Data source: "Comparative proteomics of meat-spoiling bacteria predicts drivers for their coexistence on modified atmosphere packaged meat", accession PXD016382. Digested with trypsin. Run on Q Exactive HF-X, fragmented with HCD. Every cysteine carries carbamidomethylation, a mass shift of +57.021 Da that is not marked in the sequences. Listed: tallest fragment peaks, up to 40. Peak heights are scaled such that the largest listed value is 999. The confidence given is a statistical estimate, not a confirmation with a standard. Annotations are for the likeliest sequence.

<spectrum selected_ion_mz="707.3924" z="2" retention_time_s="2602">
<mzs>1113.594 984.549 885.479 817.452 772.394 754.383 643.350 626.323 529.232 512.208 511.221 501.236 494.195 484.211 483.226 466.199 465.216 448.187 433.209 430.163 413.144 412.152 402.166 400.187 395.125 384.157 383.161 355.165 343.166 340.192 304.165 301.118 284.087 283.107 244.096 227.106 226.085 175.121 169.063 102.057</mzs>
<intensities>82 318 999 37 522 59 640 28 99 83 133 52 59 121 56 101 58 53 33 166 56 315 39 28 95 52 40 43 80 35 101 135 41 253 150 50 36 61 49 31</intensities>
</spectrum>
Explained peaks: -
Candidate sequences: unknown
Observed mass: 1412.770 Da